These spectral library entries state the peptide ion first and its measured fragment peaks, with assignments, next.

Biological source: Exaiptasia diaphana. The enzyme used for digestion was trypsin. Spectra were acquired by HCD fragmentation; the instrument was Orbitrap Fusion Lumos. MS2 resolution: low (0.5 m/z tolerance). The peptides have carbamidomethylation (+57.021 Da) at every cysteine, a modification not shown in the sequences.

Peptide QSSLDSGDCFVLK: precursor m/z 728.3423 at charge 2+
<peaks>
120.1 48 immonium F
129.1 100 y1-H2O
130.1 39
136.1 62
143.2 19
147.1 59 y1
159.1 22
171.1 51
173.1 42
175.2 26
181.1 39
183.1 19
185.2 24
198.1 20 b2-H2O
199.1 52 b2-NH3
200.1 24
201.2 28
215.2 19
216.2 48 b2
240.2 21
242.2 26 y2-H2O
244.1 23
258.1 39
260.2 51 y2
285.2 22 b3-H2O
310.2 26
353.3 22
359.3 24 y3
371.2 21
389.2 19
399.2 21 b4-NH3
407.3 20
420.2 22
437.3 21
473.3 22
513.2 23 b5-H2O
514.2 19
515.4 19
521.4 20
531.4 20 b5
535.3 21
536.3 24
538.4 20
545.5 19
578.3 20
579.4 19
601.3 19 b6-NH3
666.5 42 y5
667.4 20 y5 isotope
710.4 19
711.3 20
719.3 24 precursor-H2O 2+
720.0 30
781.3 23 y6
838.5 31 y7
925.5 51 y8
926.5 32 y8 isotope
1029.5 28
1040.6 69 y9
1041.5 37 y9 isotope
1060.6 27
1079.5 19 b10-H2O
1158.6 19
1240.7 19 y11
</peaks>
How sure: confident

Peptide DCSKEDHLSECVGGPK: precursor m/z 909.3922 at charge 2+
<peaks>
129.1 52 y1-H2O
133.1 15
175.2 14
187.1 13
216.1 31
226.2 22 y2-H2O
243.2 13
244.3 55 y2
254.2 12
272.1 29
276.2 31 b2
300.2 17
301.2 41 y3
358.2 75 y4
359.2 11 y4 isotope
363.1 11 b3
411.3 12
429.3 15
457.4 17 y5
521.3 12
602.3 16 b5-H2O
617.4 32 y6
620.3 26 b5
637.6 17
638.4 22
688.4 13
694.7 14
717.3 11 b6-H2O
728.6 42 y13 2+
735.3 33 b6
746.4 22 y7
763.0 17 y14-H2O 2+
772.1 38 y14 2+
794.3 17
815.6 12
833.5 100 y8
834.5 31 y8 isotope
843.1 19 y15-H2O 2+
844.3 30 a7
845.5 21
852.2 73 y15 2+
855.4 11 b7-NH3
872.4 29 b7
873.4 11 b7 isotope
891.6 24
892.5 15
900.3 54 precursor-H2O 2+
901.1 69
946.5 69 y9
947.5 22 y9 isotope
957.5 17
985.5 38 b8
986.4 12 b8 isotope
1083.6 76 y10
1084.6 30 y10 isotope
1198.6 45 y11
1199.6 24 y11 isotope
1201.7 12
1273.7 18
1274.7 52
1275.7 70
1276.7 26
1327.7 32 y12
1328.7 19 y12 isotope
</peaks>
How sure: confident

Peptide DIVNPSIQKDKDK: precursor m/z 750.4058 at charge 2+
<peaks>
129.4 30 y1-H2O
130.4 12
147.3 15 y1
175.3 11
185.3 10
186.4 9
201.3 82 a2
214.3 18
226.3 9
229.3 77 b2
230.3 10
244.4 12 y2-H2O
258.3 11
262.3 14 y2
328.4 30 b3
329.4 9
390.4 14 y3
423.3 9
426.3 8
442.4 10 b4
458.5 13
488.4 9 y4-NH3
505.5 16 y4
521.2 17
530.1 44 y9 2+
554.5 9
570.3 9
578.3 18
587.1 37 y10 2+
604.4 10
615.4 9 y5-H2O
621.5 9
627.6 10
633.5 17 y5
636.6 25 y11 2+
637.5 11
641.6 8
668.3 12
669.5 13
683.5 10
686.5 29
693.2 9 y12 2+
697.6 10
714.4 23
715.5 10
718.7 25
732.5 25
733.4 15
741.7 25 precursor-H2O 2+
744.5 9 y6-NH3
761.5 12 y6
797.5 10
874.6 11 y7
912.5 14
933.6 8
961.6 15 y8
971.6 9
1040.6 13
1058.7 100 y9
1059.7 49 y9 isotope
1155.7 13
1172.7 34 y10
1173.7 17 y10 isotope
1271.8 10 y11
</peaks>
How sure: confident

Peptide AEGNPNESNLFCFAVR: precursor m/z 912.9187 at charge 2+
<peaks>
120.2 25 immonium F
129.2 28
130.1 15
136.1 25
159.1 18
169.2 16
173.1 31 a2
175.1 36 y1
195.2 16
201.1 47 b2
212.2 29
244.2 17
245.2 39
258.2 15 b3
274.2 15 y2
283.2 25
286.2 14
324.2 15
327.2 21 y3-H2O
341.3 35
345.2 20 y3
361.2 21
372.2 14 b4
398.2 14
412.2 14
452.3 19 b5-NH3
475.3 19 y4-NH3
492.3 25 y4
525.3 14
588.4 15
650.3 23
652.4 51 y5
653.4 20 y5 isotope
664.4 17
689.5 22
690.4 16
718.6 21
719.4 16
727.6 62 y12 2+
758.6 14
799.4 76 y6
800.5 31 y6 isotope
802.5 20
803.5 20
824.5 19
994.6 18
1003.6 16
1026.6 52 y8
1027.6 27 y8 isotope
1076.9 18
1087.7 15
1096.7 19
1113.6 100 y9
1114.6 49 y9 isotope
1167.6 14
1224.7 17
1242.7 51 y10
1243.7 26 y10 isotope
1298.7 19
1299.7 40
1300.7 20
1356.7 24 y11
1453.8 56 y12
1454.8 35 y12 isotope
</peaks>
How sure: confident